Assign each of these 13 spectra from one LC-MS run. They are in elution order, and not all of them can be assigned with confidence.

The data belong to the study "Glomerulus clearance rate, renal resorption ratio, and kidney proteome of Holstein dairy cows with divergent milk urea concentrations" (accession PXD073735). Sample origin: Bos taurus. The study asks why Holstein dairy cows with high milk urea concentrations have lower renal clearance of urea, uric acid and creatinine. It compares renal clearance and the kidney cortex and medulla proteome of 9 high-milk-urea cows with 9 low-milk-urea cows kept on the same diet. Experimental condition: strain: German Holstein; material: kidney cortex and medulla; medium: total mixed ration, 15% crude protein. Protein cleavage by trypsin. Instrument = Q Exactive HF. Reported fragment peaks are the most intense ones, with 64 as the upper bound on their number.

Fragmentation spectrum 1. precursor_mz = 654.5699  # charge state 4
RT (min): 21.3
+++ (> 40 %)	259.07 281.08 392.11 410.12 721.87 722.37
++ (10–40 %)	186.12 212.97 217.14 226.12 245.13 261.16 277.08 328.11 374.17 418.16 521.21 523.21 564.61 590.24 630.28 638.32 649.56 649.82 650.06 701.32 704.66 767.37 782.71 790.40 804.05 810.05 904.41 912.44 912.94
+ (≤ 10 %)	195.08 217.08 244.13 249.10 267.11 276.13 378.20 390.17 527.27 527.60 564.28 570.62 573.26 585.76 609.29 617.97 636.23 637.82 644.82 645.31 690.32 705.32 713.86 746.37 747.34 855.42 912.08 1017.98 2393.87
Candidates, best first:
1) GKQTM(+15.99)QVDEHPRPQTTMEQLNK at M+3, probability 90%
Formula: C107H178N34O38S2; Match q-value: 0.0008; From protein: 3-ketoacyl-CoA thiolase, mitochondrial (ACAA2, Q3T0R7); Protein's organism: Bos taurus
Labelled peaks: y2 (261.16) | y12^2+ (721.87) | y13^2+ (790.40) | y13^3+ (527.27) | y15^2+ (912.44) | b2 (186.12) | b6 (690.32) | b8 (904.41) | b10^2+ (585.76) | y2-NH3 (244.13) | precursor-CH4SO^4+ (637.82) | precursor-NH3^4+ (649.56) | y13^3+ isotope (527.60) | y12^2+ isotope (722.37) | y15^2+ isotope (912.94)

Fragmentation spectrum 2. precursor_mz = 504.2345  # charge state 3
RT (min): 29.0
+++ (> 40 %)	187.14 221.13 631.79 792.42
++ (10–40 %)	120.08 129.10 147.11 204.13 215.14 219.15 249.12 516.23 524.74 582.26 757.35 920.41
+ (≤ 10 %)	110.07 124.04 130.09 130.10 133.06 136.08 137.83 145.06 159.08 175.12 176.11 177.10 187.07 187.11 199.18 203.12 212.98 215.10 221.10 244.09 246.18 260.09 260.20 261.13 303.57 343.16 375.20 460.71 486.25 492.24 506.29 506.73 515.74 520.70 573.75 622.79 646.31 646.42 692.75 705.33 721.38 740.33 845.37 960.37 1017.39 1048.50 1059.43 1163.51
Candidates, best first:
1) TFVDQYGQRD(-18.01)DGK, probability 45%
2) TFVDQYGQRDD(-18.01)GK, probability 40%
The doubt is over which residue is modified.
From protein: Calbindin (CALB1, P04467); Protein's organism: Bos taurus
Labelled peaks for the leading candidate: y1 (147.11) | y2 (204.13) | y7 (757.35) | y8 (920.41) | y8^2+ (460.71) | y9^2+ (524.74) | y10 (1163.51) | y10^2+ (582.26) | y11^2+ (631.79) | y12^2+ (705.33) | b2 (249.12) | y1-H2O (129.10) | y1-NH3 (130.09) | y2-NH3 (187.11) | y7-NH3 (740.33) | y9-H2O^2+ (515.74) | y9-NH3^2+ (516.23) | y10-NH3^2+ (573.75) | y11-H2O^2+ (622.79) | a2 (221.13) | internal VD (215.10) | internal DQ (244.09) | internal VDQ (343.16) | F immonium (120.08) | Y immonium (136.08)

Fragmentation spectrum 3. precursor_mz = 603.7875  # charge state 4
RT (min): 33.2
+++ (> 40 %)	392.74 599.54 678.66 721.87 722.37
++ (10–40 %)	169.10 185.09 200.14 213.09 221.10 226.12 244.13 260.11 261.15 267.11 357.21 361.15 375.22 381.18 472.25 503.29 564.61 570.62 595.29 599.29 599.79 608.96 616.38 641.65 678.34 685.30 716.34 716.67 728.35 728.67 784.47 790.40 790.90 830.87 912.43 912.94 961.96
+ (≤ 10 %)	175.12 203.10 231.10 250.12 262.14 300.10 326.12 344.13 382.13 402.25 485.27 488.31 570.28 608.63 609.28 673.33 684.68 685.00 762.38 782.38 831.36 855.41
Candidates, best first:
1) QTMQVDEHPRPQ(+0.98)TTMEQLNK, probability 40%
2) QTMQVDEHPRPQTTMEQLN(+0.98)K, probability 20%
3) QTMQVDEHPRPQTTMEQ(+0.98)LNK, probability 15%
The doubt is over which residue is modified.
Labelled peaks for the leading candidate: y2 (261.15) | y6 (762.38) | y12^2+ (722.37) | y13^2+ (790.90) | y14^2+ (855.41) | y14^3+ (570.62) | y15^2+ (912.94) | y15^3+ (608.96) | y17^3+ (684.68) | y18^3+ (728.35) | b3 (361.15) | y2-NH3 (244.13) | y3-NH3 (357.21) | y4-NH3 (485.27) | y13-NH3^2+ (782.38) | b2-NH3 (213.09) | b3-NH3 (344.13) | b6-H2O (685.30) | precursor-H2O^4+ (599.29) | precursor-NH3^4+ (599.54) | precursor-NH3^4+ isotope (599.79)

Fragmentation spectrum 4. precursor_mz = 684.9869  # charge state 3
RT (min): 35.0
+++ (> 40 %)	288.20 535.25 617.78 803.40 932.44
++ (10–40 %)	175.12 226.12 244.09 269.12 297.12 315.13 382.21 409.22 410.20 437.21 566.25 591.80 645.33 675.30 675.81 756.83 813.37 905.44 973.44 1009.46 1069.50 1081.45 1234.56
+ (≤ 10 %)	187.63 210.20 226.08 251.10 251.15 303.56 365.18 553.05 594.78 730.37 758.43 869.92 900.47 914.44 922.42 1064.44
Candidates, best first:
1) ENALLYDPQSS(+27.99)SSSNKER, probability 20%
2) ENALLYDPQSSS(+27.99)SSNKER, probability 20%
3) ENALLYDPQSSSS(+27.99)SNKER, probability 20%
4) ENALLYDPQSSSSS(+27.99)NKER, probability 20%
The doubt is over which residue is modified.
From protein: Aminopeptidase N (ANPEP, P79098); Protein's organism: Bos taurus
Labelled peaks for the leading candidate: y1 (175.12) | y8 (922.42) | y9 (1009.46) | y11 (1234.56) | y11^2+ (617.78) | y12^2+ (675.30) | y13^2+ (756.83) | y14^2+ (813.37) | y15^2+ (869.92) | y16^2+ (905.44) | b2 (244.09) | b3 (315.13) | b2-H2O (226.08) | b3-H2O (297.12) | b4-H2O (410.20)

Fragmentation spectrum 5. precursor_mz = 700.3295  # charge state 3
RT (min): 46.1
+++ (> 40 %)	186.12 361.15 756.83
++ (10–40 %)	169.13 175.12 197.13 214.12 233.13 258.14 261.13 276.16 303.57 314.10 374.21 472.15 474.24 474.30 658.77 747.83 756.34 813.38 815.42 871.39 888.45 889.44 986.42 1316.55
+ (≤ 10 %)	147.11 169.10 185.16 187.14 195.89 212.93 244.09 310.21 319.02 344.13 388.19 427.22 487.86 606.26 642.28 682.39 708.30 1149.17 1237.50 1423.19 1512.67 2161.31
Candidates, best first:
1) NVM(+15.99)LLPVGSADDGAHSQN(+0.98)EK, probability 85%
2) NVM(+15.99)LLPVGSADDGAHSQ(+0.98)NEK, probability 15%
The doubt is over which residue is modified.
Formula: C86H139N25O34S; From protein: Cytosolic non-specific dipeptidase (CNDP2, Q3ZC84); Protein's organism: Bos taurus
Labelled peaks for the leading candidate: y1 (147.11) | y2 (276.16) | y5 (606.26) | y8 (871.39) | y9 (986.42) | y13 (1316.55) | y13^2+ (658.77) | y14^2+ (708.30) | y15 (1512.67) | y15^2+ (756.83) | y16^2+ (813.38) | b2 (214.12) | b3 (361.15) | b4 (474.24) | y2-H2O (258.14) | y15-H2O^2+ (747.83) | b3-NH3 (344.13) | a2 (186.12) | internal PV-CO (169.13) | internal PV (197.13) | internal M(+15.99)L-CO (233.13) | internal QN(+0.98) (244.09) | internal M(+15.99)L (261.13) | internal LPV (310.21) | internal M(+15.99)LL (374.21)

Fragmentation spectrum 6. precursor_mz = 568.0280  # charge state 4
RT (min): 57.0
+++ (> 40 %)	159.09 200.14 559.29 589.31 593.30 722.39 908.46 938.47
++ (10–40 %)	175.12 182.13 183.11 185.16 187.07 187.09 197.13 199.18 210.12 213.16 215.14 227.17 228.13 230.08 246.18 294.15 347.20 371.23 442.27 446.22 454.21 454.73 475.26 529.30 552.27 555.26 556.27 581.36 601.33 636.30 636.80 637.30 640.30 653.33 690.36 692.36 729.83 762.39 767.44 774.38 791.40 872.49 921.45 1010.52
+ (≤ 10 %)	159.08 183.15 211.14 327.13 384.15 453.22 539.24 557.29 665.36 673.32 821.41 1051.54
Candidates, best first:
1) IVNDNPYGN(+0.98)GTAIFTTNGATAR at M+1, probability 90%
Formula: C97H150N28O35; From protein: Methylmalonate-semialdehyde/malonate-semialdehyde dehydrogenase [acylating], mitochondrial (ALDH6A1, Q07536); Protein's organism: Bos taurus
Labelled peaks: y1 (175.12) | y3 (347.20) | y5 (475.26) | y6 (589.31) | y7 (690.36) | y8 (791.40) | y9 (938.47) | b2 (213.16) | b5 (556.27) | b6 (653.33) | y7-NH3 (673.32) | y8-NH3 (774.38) | y9-NH3 (921.45) | b5-NH3 (539.24) | b6-NH3 (636.30) | a2 (185.16) | internal GN(+0.98)G (230.08) | internal DNP (327.13)

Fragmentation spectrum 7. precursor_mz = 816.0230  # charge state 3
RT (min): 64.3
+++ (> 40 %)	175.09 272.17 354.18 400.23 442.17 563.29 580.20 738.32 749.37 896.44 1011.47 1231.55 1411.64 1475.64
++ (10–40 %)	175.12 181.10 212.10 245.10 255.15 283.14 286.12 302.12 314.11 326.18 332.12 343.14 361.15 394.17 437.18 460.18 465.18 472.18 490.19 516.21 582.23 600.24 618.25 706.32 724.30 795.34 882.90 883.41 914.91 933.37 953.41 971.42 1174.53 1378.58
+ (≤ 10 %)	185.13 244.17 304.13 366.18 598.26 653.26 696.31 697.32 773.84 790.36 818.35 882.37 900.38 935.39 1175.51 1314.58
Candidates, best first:
1) GTW(+15.99)EQPGGAAPM(+15.99)GYDFWYQPR, probability 70%
Labelled peaks: y1 (175.12) | y2 (272.17) | y3 (400.23) | y4 (563.29) | y5 (749.37) | y6 (896.44) | y7 (1011.47) | y8 (1174.53) | y9 (1231.55) | y10 (1378.58) | y11 (1475.64) | y11^2+ (738.32) | y12^2+ (773.84) | y16^2+ (914.91) | b3 (361.15) | b4 (490.19) | b5 (618.25) | b9 (900.38) | b10 (971.42) | y2-NH3 (255.15) | y10-CH4SO (1314.58) | y11-CH4SO (1411.64) | y11-CH4SO^2+ (706.32) | y16-CH4SO^2+ (882.90) | b3-H2O (343.14) | b4-H2O (472.18) | b5-H2O (600.24) | b9-H2O (882.37) | b10-H2O (953.41) | internal PGG (212.10) | internal PM(+15.99) (245.10) | internal QPG (283.14) | internal TW(+15.99)-H2O (286.12) | internal PM(+15.99)G (302.12) | internal TW(+15.99) (304.13) | internal W(+15.99)E-H2O (314.11) | internal W(+15.99)E (332.12) | internal PGGAA (354.18) | internal W(+15.99)EQ-H2O (442.17) | internal W(+15.99)EQ (460.18) | internal PM(+15.99)GY (465.18) | internal PM(+15.99)GYD (580.20) | y16-CH4SO^2+ isotope (883.41)

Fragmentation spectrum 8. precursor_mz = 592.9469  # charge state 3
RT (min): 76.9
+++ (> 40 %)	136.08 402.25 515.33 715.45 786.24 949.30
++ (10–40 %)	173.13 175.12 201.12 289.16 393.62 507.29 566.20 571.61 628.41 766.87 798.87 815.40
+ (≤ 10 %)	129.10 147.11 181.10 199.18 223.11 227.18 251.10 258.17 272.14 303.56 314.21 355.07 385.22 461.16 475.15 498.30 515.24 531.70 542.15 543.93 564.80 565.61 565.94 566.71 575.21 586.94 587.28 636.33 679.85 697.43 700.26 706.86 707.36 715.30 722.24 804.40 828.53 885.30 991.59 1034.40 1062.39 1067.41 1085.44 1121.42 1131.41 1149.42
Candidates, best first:
1) M(+15.99)PC(+71.04)TEDYLSLILNR, carrying a sodium ion in place of a proton (+21.982 Da) at an undetermined site, probability 90%
From protein: Albumin (ALB, P02769); Protein's organism: Bos taurus
Labelled peaks: y1 (175.12) | y2 (289.16) | y3 (402.25) | y4 (515.33) | y4^2+ (258.17) | y5 (628.41) | y6 (715.45) | y7 (828.53) | y8 (991.59) | y9^2+ (564.80) | y11^2+ (679.85) | y12^2+ (766.87) | y13^2+ (815.40) | y13^3+ (543.93) | b6 (786.24) | b7 (949.30) | b8 (1062.39) | b9 (1149.42) | y2-NH3 (272.14) | y3-NH3 (385.22) | y6-H2O (697.43) | b2-CH4SO (181.10) | b6-CH4SO (722.24) | b7-CH4SO (885.30) | b9-H2O (1131.41) | a8 (1034.40) | a9 (1121.42) | precursor-CH4SO^3+ (571.61) | precursor-H2O^3+ (586.94) | internal LS-CO (173.13) | internal LI-CO (199.18) | internal LS (201.12) | internal LI (227.18) | internal LSL (314.21) | internal C(+71.04)TED(+21.98) (542.15) | Y immonium (136.08) | precursor-H2O^3+ isotope (587.28)

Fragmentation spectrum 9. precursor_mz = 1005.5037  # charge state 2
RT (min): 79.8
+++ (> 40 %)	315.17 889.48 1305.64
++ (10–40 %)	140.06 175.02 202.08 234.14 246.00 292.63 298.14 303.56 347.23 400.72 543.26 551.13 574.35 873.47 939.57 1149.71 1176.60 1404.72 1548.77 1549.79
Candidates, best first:
1) NSLFGSVETWPW(+31.99)QVLSK, probability 85%
Formula: C93H136N22O28; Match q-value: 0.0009
Labelled peaks: y2 (234.14) | y3 (347.23) | y5 (574.35) | y7 (889.48) | y9 (1176.60) | y10 (1305.64) | y11 (1404.72) | y13 (1548.77) | b2 (202.08) | b3 (315.17) | b3-NH3 (298.14) | y13 isotope (1549.79)

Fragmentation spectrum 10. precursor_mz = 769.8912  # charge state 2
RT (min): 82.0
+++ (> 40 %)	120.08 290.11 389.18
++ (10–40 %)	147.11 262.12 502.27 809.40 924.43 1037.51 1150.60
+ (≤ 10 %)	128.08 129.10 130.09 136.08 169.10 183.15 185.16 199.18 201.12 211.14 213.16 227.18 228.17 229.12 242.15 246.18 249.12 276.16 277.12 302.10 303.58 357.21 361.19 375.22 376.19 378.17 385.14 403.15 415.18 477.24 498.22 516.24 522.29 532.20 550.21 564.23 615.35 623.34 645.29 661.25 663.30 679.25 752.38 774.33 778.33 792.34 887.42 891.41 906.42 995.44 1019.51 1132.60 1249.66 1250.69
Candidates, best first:
1) (+27.99)-GGFVLLDGETFEVK, probability 90%
Formula: C71H107N15O23; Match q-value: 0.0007; From protein: Methanethiol oxidase (SELENBP1, Q2KJ32); Protein's organism: Bos taurus
Labelled peaks: y1 (147.11) | y2 (246.18) | y3 (375.22) | y4 (522.29) | y5 (623.34) | y6 (752.38) | y7 (809.40) | y8 (924.43) | y9 (1037.51) | y10 (1150.60) | y11 (1249.66) | b3 (290.11) | b4 (389.18) | b5 (502.27) | b6 (615.35) | y1-H2O (129.10) | y1-NH3 (130.09) | y2-H2O (228.17) | y3-H2O (357.21) | y8-H2O (906.42) | y9-H2O (1019.51) | y10-H2O (1132.60) | a3 (262.12) | a4 (361.19) | internal VL-CO (185.16) | internal LL-CO (199.18) | internal LD-CO (201.12) | internal VL (213.16) | internal LL (227.18) | internal LD (229.12) | internal TF (249.12) | internal FE (277.12) | internal DGE (302.10) | internal FEV (376.19) | internal ETF (378.17) | internal DGET (403.15) | internal LDGE (415.18) | internal TFEV (477.24) | F immonium (120.08)

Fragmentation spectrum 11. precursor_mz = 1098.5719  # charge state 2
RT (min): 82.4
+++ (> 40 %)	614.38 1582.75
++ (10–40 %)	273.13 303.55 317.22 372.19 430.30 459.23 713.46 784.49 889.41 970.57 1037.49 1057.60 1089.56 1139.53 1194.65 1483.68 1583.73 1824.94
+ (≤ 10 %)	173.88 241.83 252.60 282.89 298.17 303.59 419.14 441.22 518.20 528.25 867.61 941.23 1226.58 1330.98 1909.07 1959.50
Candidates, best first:
1) (+27.99)-MLVSSEDVLHSWAVPSLGLK, probability 85%
Formula: C99H158N24O30S; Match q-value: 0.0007
Labelled peaks: y3 (317.22) | y4 (430.30) | y6 (614.38) | y7 (713.46) | y8 (784.49) | y9 (970.57) | y10 (1057.60) | y11 (1194.65) | y17 (1824.94) | b2 (273.13) | b3 (372.19) | b4 (459.23) | b8 (889.41) | b10 (1139.53) | b11 (1226.58) | b13 (1483.68) | b14 (1582.75) | b4-H2O (441.22) | precursor-H2O^2+ (1089.56) | internal SSED (419.14)

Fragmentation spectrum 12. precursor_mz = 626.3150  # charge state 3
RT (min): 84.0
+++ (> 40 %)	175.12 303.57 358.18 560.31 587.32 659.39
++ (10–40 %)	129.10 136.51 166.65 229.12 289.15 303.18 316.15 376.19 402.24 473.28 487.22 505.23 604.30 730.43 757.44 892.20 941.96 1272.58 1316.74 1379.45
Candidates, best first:
1) (+27.99)-IFSEVVEDAEAVSAVQR, probability 90%
Formula: C81H129N21O30; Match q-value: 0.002; From protein: L-serine deaminase (SDSL, A5PKH5); Protein's organism: Bos taurus
Labelled peaks: y1 (175.12) | y2 (303.18) | y3 (402.24) | y4 (473.28) | y5 (560.31) | y6 (659.39) | y7 (730.43) | b2 (289.15) | b3 (376.19) | b4 (505.23) | b5 (604.30) | b3-H2O (358.18) | b4-H2O (487.22) | internal EV (229.12) | internal SEV (316.15)

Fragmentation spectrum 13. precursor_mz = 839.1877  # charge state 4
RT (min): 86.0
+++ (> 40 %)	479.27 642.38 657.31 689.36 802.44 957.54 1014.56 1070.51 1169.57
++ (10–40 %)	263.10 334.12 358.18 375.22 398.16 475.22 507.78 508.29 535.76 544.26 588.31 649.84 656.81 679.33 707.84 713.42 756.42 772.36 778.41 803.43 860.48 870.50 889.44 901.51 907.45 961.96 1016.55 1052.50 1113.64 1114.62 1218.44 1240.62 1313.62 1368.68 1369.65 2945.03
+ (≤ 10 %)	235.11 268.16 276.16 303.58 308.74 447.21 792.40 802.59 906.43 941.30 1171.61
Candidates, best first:
1) EALDHLVEYVAQNTPIM(+15.99)WLVGPFAPGIVEK at M+1, probability 75%
2) EALDHLVEYVAQNTPIMW(+15.99)LVGPFAPGIVEK at M+1, probability 20%
The doubt is over which residue is modified.
From protein: Perilipin (PLIN3, Q3SX32); Protein's organism: Bos taurus
Labelled peaks for the leading candidate: y2 (276.16) | y3 (375.22) | y6 (642.38) | y7 (713.42) | y8 (860.48) | y9 (957.54) | y9^2+ (479.27) | y10 (1014.56) | y10^2+ (507.78) | y11 (1113.64) | b6 (679.33) | b7 (778.41) | b8 (907.45) | b9 (1070.51) | b9^2+ (535.76) | b10 (1169.57) | b11 (1240.62) | b12 (1368.68) | b14^2+ (792.40) | b8-H2O (889.44) | b9-H2O (1052.50) | b17-H2O^2+ (961.96) | internal PGI (268.16) | internal M(+15.99)W (334.12) | internal PIM(+15.99) (358.18) | internal IM(+15.99)W (447.21) | internal PIM(+15.99)W (544.26) | y10^2+ isotope (508.29)